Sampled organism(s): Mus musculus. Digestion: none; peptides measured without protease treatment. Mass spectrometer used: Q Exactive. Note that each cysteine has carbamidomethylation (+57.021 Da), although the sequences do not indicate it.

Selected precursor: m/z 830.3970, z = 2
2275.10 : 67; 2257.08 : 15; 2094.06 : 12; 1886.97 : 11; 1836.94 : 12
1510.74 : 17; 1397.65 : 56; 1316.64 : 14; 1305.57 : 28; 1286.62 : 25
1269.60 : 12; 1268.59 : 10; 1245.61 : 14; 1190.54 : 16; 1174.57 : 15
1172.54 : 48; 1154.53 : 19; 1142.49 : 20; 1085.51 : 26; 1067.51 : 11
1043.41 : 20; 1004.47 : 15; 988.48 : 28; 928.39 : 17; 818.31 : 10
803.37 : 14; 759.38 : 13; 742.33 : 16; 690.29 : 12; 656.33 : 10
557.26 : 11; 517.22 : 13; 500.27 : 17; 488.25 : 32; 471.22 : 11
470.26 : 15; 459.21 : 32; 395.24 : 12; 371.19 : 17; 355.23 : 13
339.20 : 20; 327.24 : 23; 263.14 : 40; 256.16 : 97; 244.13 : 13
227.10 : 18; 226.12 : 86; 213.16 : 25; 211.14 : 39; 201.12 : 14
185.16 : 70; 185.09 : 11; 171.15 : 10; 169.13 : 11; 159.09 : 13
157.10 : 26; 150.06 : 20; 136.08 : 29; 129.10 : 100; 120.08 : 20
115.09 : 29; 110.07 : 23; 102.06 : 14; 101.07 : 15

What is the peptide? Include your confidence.
VGVVDGEKEGDSPQLM (confidence 99%)

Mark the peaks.
immonium Q = 101.07 | immonium E = 102.06 | a2 = 129.10 | y1 = 150.06 | b2 = 157.10 | b3 = 256.16 | y2 = 263.14 | a4 = 327.24 | internal-PQL = 339.20 | b4 = 355.23 | internal-GVVD = 371.19 | b5 = 470.26 | y4-NH3 = 471.22 | y4 = 488.25 | b7 = 656.33 | y9 = 1004.47 | b11 = 1085.51 | b12-H2O = 1154.53 | b12 = 1172.54 | y11 = 1190.54 | b13 = 1269.60 | y12 = 1305.57 | b14 = 1397.65 | b15 = 1510.74

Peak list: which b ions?
b2, b3, b4, b5, b7, b11, b12, b13, b14 and b15.

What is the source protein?
Villin-1 (Vil1, Q62468), residues 208 to 223.

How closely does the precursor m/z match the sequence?
m/z (calc) = 830.3984; error = -1.6 ppm.